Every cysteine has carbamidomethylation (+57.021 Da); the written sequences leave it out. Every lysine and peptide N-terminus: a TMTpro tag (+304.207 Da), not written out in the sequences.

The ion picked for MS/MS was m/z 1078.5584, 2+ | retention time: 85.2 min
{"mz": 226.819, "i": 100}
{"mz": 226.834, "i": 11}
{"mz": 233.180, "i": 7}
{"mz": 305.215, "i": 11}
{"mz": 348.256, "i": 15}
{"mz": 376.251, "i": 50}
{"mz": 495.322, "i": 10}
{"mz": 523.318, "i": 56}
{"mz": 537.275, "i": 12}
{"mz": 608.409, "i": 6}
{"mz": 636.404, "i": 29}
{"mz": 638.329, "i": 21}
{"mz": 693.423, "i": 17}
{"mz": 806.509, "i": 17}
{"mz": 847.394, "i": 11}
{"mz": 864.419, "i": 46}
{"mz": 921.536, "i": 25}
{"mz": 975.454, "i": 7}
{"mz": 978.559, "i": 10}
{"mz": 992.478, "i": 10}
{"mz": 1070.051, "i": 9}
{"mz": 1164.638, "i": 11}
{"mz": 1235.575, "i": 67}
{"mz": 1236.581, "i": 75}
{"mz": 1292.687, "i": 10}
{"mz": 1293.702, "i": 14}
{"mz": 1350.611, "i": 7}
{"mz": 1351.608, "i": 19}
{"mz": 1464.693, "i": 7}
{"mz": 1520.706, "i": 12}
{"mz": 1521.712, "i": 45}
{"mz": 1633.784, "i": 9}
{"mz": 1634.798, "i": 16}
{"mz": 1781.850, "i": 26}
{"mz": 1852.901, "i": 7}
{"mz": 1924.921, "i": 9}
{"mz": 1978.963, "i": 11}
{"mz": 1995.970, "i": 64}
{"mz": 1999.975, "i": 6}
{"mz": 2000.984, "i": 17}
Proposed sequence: AFIGIDGWQPETGFTGR
Posterior probability: 99%
Runners-up: none found
Mods: only the fixed ones; Chemical formula: C93[13C]7H147N23[15N]2O28; Intensity explained: 64%; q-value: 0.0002; Neutral mass: 2155.102 Da
Annotated peaks:
y11 iso1 1236.581
y11 1235.575
b2 523.318
b1 376.251
y8 864.419
b3 636.404
b6 921.536
y6 638.329
b5 806.509
b4 693.423
y15 iso1 1634.798
a1 348.256
b9 iso1 1293.702
y14 1520.706
y5 537.275
y8-NH3 847.394
intact tag 305.215
b8 1164.638
b7 978.559
a2 495.322
b9 1292.687
y9 992.478
precursor-NH3^2+ 1070.051
y15 1633.784
y12 1350.611
y9-NH3 975.454
a3 608.409

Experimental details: The digestion used trypsin. Instrument: Orbitrap Fusion Lumos.